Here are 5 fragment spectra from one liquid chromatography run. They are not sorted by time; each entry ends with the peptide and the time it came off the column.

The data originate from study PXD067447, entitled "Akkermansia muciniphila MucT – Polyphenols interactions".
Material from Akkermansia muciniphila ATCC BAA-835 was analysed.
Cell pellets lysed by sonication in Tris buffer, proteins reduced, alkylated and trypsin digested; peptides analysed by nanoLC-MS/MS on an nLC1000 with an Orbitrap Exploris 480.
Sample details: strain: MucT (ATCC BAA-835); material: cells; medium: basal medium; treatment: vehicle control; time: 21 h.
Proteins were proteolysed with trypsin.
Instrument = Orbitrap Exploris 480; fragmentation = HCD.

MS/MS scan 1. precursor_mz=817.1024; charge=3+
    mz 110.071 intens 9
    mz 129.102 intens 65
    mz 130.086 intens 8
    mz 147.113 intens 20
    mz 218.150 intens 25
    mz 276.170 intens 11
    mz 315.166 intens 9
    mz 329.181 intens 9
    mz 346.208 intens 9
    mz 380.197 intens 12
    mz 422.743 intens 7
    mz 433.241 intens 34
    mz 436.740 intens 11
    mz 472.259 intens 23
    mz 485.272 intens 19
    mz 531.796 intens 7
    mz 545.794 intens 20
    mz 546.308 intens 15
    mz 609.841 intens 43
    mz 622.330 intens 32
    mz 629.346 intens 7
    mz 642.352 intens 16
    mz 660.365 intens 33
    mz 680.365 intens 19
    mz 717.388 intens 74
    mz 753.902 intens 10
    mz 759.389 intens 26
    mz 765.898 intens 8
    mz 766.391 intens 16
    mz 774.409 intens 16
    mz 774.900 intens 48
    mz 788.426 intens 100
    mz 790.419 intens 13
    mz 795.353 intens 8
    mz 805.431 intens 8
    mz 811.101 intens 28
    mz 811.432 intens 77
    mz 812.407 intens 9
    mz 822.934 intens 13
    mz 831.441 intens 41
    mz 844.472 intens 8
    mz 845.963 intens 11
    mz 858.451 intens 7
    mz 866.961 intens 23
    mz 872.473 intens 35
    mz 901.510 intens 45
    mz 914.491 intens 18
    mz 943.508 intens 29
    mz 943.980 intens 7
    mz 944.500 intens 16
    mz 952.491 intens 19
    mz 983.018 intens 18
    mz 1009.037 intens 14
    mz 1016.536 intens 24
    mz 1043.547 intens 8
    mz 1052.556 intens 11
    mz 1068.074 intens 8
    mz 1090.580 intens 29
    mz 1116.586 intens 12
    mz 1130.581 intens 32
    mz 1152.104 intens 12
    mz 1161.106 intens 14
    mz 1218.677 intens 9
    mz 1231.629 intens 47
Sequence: KGEGIHHIAFKTNDIAGNISQAK
Match confidence: 99%
Not ruled out: nothing close
Annotated peaks:
    mz 110.071 intens 9 imm H
    mz 129.102 intens 65 y1-H2O
    mz 130.086 intens 8 y1-NH3
    mz 147.113 intens 20 y1
    mz 218.150 intens 25 y2
    mz 276.170 intens 11 internal FK
    mz 315.166 intens 9 b3
    mz 329.181 intens 9 y3-NH3
    mz 346.208 intens 9 y3
    mz 380.197 intens 12 b7^2+
    mz 422.743 intens 7 none
    mz 433.241 intens 34 y4
    mz 436.740 intens 11 b8^2+
    mz 472.259 intens 23 b9^2+
    mz 485.272 intens 19 b5
    mz 531.796 intens 7 none
    mz 545.794 intens 20 b10^2+
    mz 546.308 intens 15 none
    mz 609.841 intens 43 b11^2+
    mz 622.330 intens 32 b6
    mz 629.346 intens 7 none
    mz 642.352 intens 16 y6-H2O
    mz 660.365 intens 33 y6
    mz 680.365 intens 19 y13^2+
    mz 717.388 intens 74 y7
    mz 753.902 intens 10 y14^2+
    mz 759.389 intens 26 b7
    mz 765.898 intens 8 b14-H2O^2+
    mz 766.391 intens 16 b14-NH3^2+
    mz 774.409 intens 16 y22^3+
    mz 774.900 intens 48 b14^2+
    mz 788.426 intens 100 y8
    mz 790.419 intens 13 none
    mz 795.353 intens 8 none
    mz 805.431 intens 8 none
    mz 811.101 intens 28 precursor-H2O^3+
    mz 811.432 intens 77 precursor-NH3^3+
    mz 812.407 intens 9 none
    mz 822.934 intens 13 b15-NH3^2+
    mz 831.441 intens 41 b15^2+
    mz 844.472 intens 8 none
    mz 845.963 intens 11 y16^2+
    mz 858.451 intens 7 b16-NH3^2+
    mz 866.961 intens 23 b16^2+
    mz 872.473 intens 35 b8
    mz 901.510 intens 45 y9
    mz 914.491 intens 18 y17^2+
    mz 943.508 intens 29 b9
    mz 943.980 intens 7 b18-NH3^2+
    mz 944.500 intens 16 none
    mz 952.491 intens 19 b18^2+
    mz 983.018 intens 18 y18^2+
    mz 1009.037 intens 14 b19^2+
    mz 1016.536 intens 24 y10
    mz 1043.547 intens 8 b20-H2O^2+
    mz 1052.556 intens 11 b20^2+
    mz 1068.074 intens 8 y20^2+
    mz 1090.580 intens 29 b10
    mz 1116.586 intens 12 b21^2+
    mz 1130.581 intens 32 y11
    mz 1152.104 intens 12 b22^2+
    mz 1161.106 intens 14 y22^2+
    mz 1218.677 intens 9 b11
    mz 1231.629 intens 47 y12
Elution time: 18.9 minutes

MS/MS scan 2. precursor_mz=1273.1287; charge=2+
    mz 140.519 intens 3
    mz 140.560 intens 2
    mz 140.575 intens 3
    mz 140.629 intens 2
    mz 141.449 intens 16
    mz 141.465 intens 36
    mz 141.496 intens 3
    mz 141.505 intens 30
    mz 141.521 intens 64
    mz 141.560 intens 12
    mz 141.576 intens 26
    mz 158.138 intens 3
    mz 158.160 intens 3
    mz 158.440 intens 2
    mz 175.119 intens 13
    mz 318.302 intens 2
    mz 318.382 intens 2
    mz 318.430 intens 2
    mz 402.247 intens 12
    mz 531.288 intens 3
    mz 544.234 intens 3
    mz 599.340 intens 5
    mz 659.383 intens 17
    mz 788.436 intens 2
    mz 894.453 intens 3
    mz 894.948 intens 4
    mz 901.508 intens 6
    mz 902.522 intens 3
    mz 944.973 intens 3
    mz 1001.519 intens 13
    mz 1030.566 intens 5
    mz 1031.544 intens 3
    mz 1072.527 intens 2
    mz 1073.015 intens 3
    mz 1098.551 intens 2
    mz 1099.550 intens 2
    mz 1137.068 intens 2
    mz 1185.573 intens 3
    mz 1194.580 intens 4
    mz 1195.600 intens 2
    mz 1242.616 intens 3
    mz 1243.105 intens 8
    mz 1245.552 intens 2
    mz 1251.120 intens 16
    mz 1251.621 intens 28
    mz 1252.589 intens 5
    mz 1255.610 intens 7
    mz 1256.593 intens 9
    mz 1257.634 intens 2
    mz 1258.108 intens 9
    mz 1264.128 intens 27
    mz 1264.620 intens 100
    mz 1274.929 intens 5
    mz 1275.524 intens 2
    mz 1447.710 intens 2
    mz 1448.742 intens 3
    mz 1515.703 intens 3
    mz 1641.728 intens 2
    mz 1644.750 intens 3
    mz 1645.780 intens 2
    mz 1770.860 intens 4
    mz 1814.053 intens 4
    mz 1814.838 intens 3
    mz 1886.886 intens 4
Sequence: SANAAEITPSRSSNEELEKELNR
Match confidence: 99%
Not ruled out: nothing close
Annotated peaks:
    mz 140.519 intens 3 none
    mz 140.560 intens 2 none
    mz 140.575 intens 3 none
    mz 140.629 intens 2 none
    mz 141.449 intens 16 none
    mz 141.465 intens 36 none
    mz 141.496 intens 3 none
    mz 141.505 intens 30 none
    mz 141.521 intens 64 none
    mz 141.560 intens 12 none
    mz 141.576 intens 26 none
    mz 158.138 intens 3 none
    mz 158.160 intens 3 none
    mz 158.440 intens 2 none
    mz 175.119 intens 13 y1
    mz 318.302 intens 2 none
    mz 318.382 intens 2 none
    mz 318.430 intens 2 none
    mz 402.247 intens 12 y3
    mz 531.288 intens 3 y4
    mz 544.234 intens 3 b6
    mz 599.340 intens 5 none
    mz 659.383 intens 17 y5
    mz 788.436 intens 2 y6
    mz 894.453 intens 3 y15^2+
    mz 894.948 intens 4 y15^2+ 13C
    mz 901.508 intens 6 y7
    mz 902.522 intens 3 none
    mz 944.973 intens 3 y16^2+
    mz 1001.519 intens 13 y17^2+
    mz 1030.566 intens 5 y8
    mz 1031.544 intens 3 none
    mz 1072.527 intens 2 b20^2+
    mz 1073.015 intens 3 none
    mz 1098.551 intens 2 b11
    mz 1099.550 intens 2 b11 13C
    mz 1137.068 intens 2 y20^2+
    mz 1185.573 intens 3 b12
    mz 1194.580 intens 4 none
    mz 1195.600 intens 2 none
    mz 1242.616 intens 3 none
    mz 1243.105 intens 8 none
    mz 1245.552 intens 2 none
    mz 1251.120 intens 16 none
    mz 1251.621 intens 28 none
    mz 1252.589 intens 5 none
    mz 1255.610 intens 7 b13-NH3
    mz 1256.593 intens 9 y10-NH3
    mz 1257.634 intens 2 none
    mz 1258.108 intens 9 none
    mz 1264.128 intens 27 precursor-H2O^2+
    mz 1264.620 intens 100 precursor-NH3^2+
    mz 1274.929 intens 5 none
    mz 1275.524 intens 2 none
    mz 1447.710 intens 2 y12
    mz 1448.742 intens 3 none
    mz 1515.703 intens 3 b15
    mz 1641.728 intens 2 none
    mz 1644.750 intens 3 b16
    mz 1645.780 intens 2 none
    mz 1770.860 intens 4 y15-NH3
    mz 1814.053 intens 4 none
    mz 1814.838 intens 3 none
    mz 1886.886 intens 4 b18
Elution time: 21.2 minutes

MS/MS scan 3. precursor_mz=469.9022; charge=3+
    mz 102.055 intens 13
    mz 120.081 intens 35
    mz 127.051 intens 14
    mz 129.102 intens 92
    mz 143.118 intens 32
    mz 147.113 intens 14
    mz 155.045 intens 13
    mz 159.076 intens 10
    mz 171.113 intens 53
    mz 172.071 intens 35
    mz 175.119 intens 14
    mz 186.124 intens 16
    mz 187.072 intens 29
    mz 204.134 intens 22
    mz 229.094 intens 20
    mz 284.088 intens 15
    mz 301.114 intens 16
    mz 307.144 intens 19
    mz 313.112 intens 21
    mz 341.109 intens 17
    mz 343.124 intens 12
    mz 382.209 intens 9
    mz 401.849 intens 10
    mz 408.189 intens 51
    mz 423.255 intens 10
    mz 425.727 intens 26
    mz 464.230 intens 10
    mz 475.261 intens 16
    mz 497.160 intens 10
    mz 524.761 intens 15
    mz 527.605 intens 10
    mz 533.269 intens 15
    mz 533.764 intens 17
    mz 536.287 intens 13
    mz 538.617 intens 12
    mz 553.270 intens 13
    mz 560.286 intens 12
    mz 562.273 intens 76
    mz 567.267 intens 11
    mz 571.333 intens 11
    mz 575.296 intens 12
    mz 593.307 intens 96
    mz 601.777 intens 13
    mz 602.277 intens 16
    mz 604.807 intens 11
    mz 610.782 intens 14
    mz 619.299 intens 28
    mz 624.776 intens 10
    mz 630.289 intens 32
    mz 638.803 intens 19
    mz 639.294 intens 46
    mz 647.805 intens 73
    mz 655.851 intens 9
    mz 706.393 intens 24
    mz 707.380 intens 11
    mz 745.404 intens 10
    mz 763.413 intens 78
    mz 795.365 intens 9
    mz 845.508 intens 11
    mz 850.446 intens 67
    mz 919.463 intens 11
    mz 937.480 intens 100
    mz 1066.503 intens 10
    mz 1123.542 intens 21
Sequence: LGNGESSGLGKTCGK
Match confidence: 99%
Not ruled out: nothing close
Annotated peaks:
    mz 102.055 intens 13 imm E
    mz 120.081 intens 35 none
    mz 127.051 intens 14 none
    mz 129.102 intens 92 y1-H2O
    mz 143.118 intens 32 a2
    mz 147.113 intens 14 y1
    mz 155.045 intens 13 none
    mz 159.076 intens 10 internal GE-CO
    mz 171.113 intens 53 b2
    mz 172.071 intens 35 internal GN
    mz 175.119 intens 14 none
    mz 186.124 intens 16 y2-H2O
    mz 187.072 intens 29 internal GE
    mz 204.134 intens 22 y2
    mz 229.094 intens 20 internal GNG
    mz 284.088 intens 15 none
    mz 301.114 intens 16 internal NGE
    mz 307.144 intens 19 y3
    mz 313.112 intens 21 none
    mz 341.109 intens 17 none
    mz 343.124 intens 12 none
    mz 382.209 intens 9 y8^2+
    mz 401.849 intens 10 none
    mz 408.189 intens 51 y4
    mz 423.255 intens 10 none
    mz 425.727 intens 26 y9^2+
    mz 464.230 intens 10 precursor-NH3^3+
    mz 475.261 intens 16 none
    mz 497.160 intens 10 none
    mz 524.761 intens 15 y11-H2O^2+
    mz 527.605 intens 10 none
    mz 533.269 intens 15 none
    mz 533.764 intens 17 y11^2+
    mz 536.287 intens 13 y5
    mz 538.617 intens 12 none
    mz 553.270 intens 13 y12-H2O^2+
    mz 560.286 intens 12 none
    mz 562.273 intens 76 y12^2+
    mz 567.267 intens 11 none
    mz 571.333 intens 11 none
    mz 575.296 intens 12 y6-H2O
    mz 593.307 intens 96 y6
    mz 601.777 intens 13 none
    mz 602.277 intens 16 none
    mz 604.807 intens 11 none
    mz 610.782 intens 14 y13-NH3^2+
    mz 619.299 intens 28 y13^2+
    mz 624.776 intens 10 none
    mz 630.289 intens 32 none
    mz 638.803 intens 19 y14-H2O^2+
    mz 639.294 intens 46 y14-NH3^2+
    mz 647.805 intens 73 y14^2+
    mz 655.851 intens 9 none
    mz 706.393 intens 24 y7
    mz 707.380 intens 11 none
    mz 745.404 intens 10 y8-H2O
    mz 763.413 intens 78 y8
    mz 795.365 intens 9 none
    mz 845.508 intens 11 none
    mz 850.446 intens 67 y9
    mz 919.463 intens 11 y10-H2O
    mz 937.480 intens 100 y10
    mz 1066.503 intens 10 none
    mz 1123.542 intens 21 y12
Elution time: 10.0 minutes

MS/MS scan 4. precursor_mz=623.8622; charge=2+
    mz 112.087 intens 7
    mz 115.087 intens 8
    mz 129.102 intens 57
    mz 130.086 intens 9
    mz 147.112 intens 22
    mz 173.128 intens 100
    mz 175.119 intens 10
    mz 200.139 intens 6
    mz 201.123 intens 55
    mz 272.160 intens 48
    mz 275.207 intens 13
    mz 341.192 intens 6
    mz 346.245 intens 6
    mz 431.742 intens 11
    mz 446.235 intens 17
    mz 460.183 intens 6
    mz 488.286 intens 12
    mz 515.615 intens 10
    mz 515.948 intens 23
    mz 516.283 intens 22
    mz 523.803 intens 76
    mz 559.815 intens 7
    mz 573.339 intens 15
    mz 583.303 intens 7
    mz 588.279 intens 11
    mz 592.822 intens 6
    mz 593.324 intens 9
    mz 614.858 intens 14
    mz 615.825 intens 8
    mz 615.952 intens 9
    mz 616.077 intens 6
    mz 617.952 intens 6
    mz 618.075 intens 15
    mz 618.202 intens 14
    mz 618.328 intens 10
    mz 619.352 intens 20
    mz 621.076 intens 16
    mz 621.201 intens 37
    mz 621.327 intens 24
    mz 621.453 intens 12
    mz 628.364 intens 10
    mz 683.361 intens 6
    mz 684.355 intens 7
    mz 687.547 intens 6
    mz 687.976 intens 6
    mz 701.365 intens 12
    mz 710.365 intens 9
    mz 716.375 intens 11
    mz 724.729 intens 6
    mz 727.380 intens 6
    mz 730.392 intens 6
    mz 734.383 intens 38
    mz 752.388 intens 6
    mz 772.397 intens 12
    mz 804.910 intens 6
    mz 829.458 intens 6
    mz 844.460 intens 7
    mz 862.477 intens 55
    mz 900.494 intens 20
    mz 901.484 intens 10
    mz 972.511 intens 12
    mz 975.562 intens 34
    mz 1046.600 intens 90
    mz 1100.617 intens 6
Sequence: TVALKDSWAKK
Match confidence: 99%
Not ruled out: nothing close
Annotated peaks:
    mz 112.087 intens 7 none
    mz 115.087 intens 8 none
    mz 129.102 intens 57 y1-H2O
    mz 130.086 intens 9 y1-NH3
    mz 147.112 intens 22 y1
    mz 173.128 intens 100 a2
    mz 175.119 intens 10 none
    mz 200.139 intens 6 internal AK
    mz 201.123 intens 55 b2
    mz 272.160 intens 48 b3
    mz 275.207 intens 13 y2
    mz 341.192 intens 6 none
    mz 346.245 intens 6 y3
    mz 431.742 intens 11 y7^2+
    mz 446.235 intens 17 none
    mz 460.183 intens 6 internal DSWA
    mz 488.286 intens 12 y8^2+
    mz 515.615 intens 10 none
    mz 515.948 intens 23 none
    mz 516.283 intens 22 none
    mz 523.803 intens 76 y9^2+
    mz 559.815 intens 7 none
    mz 573.339 intens 15 y10^2+
    mz 583.303 intens 7 none
    mz 588.279 intens 11 none
    mz 592.822 intens 6 none
    mz 593.324 intens 9 none
    mz 614.858 intens 14 precursor-H2O^2+
    mz 615.825 intens 8 none
    mz 615.952 intens 9 none
    mz 616.077 intens 6 none
    mz 617.952 intens 6 none
    mz 618.075 intens 15 none
    mz 618.202 intens 14 none
    mz 618.328 intens 10 none
    mz 619.352 intens 20 y5
    mz 621.076 intens 16 none
    mz 621.201 intens 37 none
    mz 621.327 intens 24 none
    mz 621.453 intens 12 none
    mz 628.364 intens 10 b6
    mz 683.361 intens 6 none
    mz 684.355 intens 7 none
    mz 687.547 intens 6 none
    mz 687.976 intens 6 none
    mz 701.365 intens 12 none
    mz 710.365 intens 9 none
    mz 716.375 intens 11 y6-H2O
    mz 724.729 intens 6 none
    mz 727.380 intens 6 none
    mz 730.392 intens 6 none
    mz 734.383 intens 38 y6
    mz 752.388 intens 6 none
    mz 772.397 intens 12 none
    mz 804.910 intens 6 none
    mz 829.458 intens 6 none
    mz 844.460 intens 7 y7-H2O
    mz 862.477 intens 55 y7
    mz 900.494 intens 20 none
    mz 901.484 intens 10 b8
    mz 972.511 intens 12 b9
    mz 975.562 intens 34 y8
    mz 1046.600 intens 90 y9
    mz 1100.617 intens 6 b10
Elution time: 12.8 minutes

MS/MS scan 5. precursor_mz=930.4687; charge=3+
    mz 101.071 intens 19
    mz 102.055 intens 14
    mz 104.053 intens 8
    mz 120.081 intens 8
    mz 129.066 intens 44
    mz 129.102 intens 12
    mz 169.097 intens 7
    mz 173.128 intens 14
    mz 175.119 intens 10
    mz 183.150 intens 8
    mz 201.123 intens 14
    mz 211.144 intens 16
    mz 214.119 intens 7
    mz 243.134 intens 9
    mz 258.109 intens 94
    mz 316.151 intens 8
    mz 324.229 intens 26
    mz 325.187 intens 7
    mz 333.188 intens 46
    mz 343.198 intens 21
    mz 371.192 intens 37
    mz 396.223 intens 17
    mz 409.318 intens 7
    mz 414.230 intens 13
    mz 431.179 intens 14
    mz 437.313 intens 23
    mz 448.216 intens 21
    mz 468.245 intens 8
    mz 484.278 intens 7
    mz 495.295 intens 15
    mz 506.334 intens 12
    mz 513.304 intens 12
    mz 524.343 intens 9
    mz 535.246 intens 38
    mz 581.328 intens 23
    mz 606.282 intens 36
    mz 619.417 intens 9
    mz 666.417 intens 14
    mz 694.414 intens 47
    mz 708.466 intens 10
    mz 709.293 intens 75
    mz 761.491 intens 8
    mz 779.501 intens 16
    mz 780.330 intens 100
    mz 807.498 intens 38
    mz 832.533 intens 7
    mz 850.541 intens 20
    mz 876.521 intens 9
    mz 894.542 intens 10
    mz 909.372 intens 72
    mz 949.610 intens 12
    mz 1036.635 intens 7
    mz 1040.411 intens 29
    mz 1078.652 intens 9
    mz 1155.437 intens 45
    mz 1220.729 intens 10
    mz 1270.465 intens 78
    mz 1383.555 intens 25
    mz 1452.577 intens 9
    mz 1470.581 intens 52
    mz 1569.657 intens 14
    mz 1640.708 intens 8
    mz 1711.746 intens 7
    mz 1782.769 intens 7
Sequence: GAELPLLISIAAAVSLDDMEACASDGTR
Match confidence: 90%
Not ruled out: nothing close
Annotated peaks:
    mz 101.071 intens 19 a2
    mz 102.055 intens 14 imm E
    mz 104.053 intens 8 imm M
    mz 120.081 intens 8 none
    mz 129.066 intens 44 b2
    mz 129.102 intens 12 none
    mz 169.097 intens 7 none
    mz 173.128 intens 14 internal IS-CO
    mz 175.119 intens 10 y1
    mz 183.150 intens 8 internal LP-CO
    mz 201.123 intens 14 internal IS
    mz 211.144 intens 16 internal LP
    mz 214.119 intens 7 internal AAA
    mz 243.134 intens 9 internal EL
    mz 258.109 intens 94 b3
    mz 316.151 intens 8 internal SLD
    mz 324.229 intens 26 internal LPL
    mz 325.187 intens 7 none
    mz 333.188 intens 46 y3
    mz 343.198 intens 21 a4
    mz 371.192 intens 37 b4
    mz 396.223 intens 17 none
    mz 409.318 intens 7 none
    mz 414.230 intens 13 none
    mz 431.179 intens 14 internal SLDD
    mz 437.313 intens 23 internal LPLL
    mz 448.216 intens 21 y4
    mz 468.245 intens 8 b5
    mz 484.278 intens 7 none
    mz 495.295 intens 15 none
    mz 506.334 intens 12 none
    mz 513.304 intens 12 none
    mz 524.343 intens 9 internal PLLIS
    mz 535.246 intens 38 y5
    mz 581.328 intens 23 b6
    mz 606.282 intens 36 y6
    mz 619.417 intens 9 none
    mz 666.417 intens 14 a7
    mz 694.414 intens 47 b7
    mz 708.466 intens 10 none
    mz 709.293 intens 75 y7
    mz 761.491 intens 8 none
    mz 779.501 intens 16 a8
    mz 780.330 intens 100 y8
    mz 807.498 intens 38 b8
    mz 832.533 intens 7 none
    mz 850.541 intens 20 none
    mz 876.521 intens 9 b9-H2O
    mz 894.542 intens 10 none
    mz 909.372 intens 72 y9
    mz 949.610 intens 12 none
    mz 1036.635 intens 7 none
    mz 1040.411 intens 29 y10
    mz 1078.652 intens 9 b11
    mz 1155.437 intens 45 y11
    mz 1220.729 intens 10 b13
    mz 1270.465 intens 78 y12
    mz 1383.555 intens 25 y13
    mz 1452.577 intens 9 y14-H2O
    mz 1470.581 intens 52 y14
    mz 1569.657 intens 14 y15
    mz 1640.708 intens 8 none
    mz 1711.746 intens 7 none
    mz 1782.769 intens 7 y18
Elution time: 57.3 minutes